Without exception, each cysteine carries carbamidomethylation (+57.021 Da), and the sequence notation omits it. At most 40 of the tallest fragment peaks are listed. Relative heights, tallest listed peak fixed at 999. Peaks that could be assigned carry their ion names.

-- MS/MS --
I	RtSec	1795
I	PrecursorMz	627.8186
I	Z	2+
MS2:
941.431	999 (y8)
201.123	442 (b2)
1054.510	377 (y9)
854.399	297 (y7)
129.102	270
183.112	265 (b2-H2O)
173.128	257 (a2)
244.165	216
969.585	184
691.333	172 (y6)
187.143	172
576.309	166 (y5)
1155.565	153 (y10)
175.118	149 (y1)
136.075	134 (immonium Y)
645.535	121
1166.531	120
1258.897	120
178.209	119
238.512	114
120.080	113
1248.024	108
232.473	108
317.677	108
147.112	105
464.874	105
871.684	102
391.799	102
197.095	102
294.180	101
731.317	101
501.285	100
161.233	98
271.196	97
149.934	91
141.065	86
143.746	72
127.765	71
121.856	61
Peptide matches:
1) VTISYDNSVTR 0.99
Mods: none; Intensity explained: 51%; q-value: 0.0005; Observed mass: 1253.623 Da; Stretches of unproven order: N7-T10

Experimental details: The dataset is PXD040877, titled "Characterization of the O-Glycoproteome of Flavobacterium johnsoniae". The sample originates from Flavobacterium johnsoniae UW101. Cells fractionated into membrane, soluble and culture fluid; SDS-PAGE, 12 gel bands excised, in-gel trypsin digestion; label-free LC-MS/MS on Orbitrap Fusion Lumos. Sample conditions: strain: UW101; extract: SDS-PAGE gel bands, trypsin digest. Peptides were generated by digestion with trypsin. Mass spectrometer used: Orbitrap Fusion Lumos.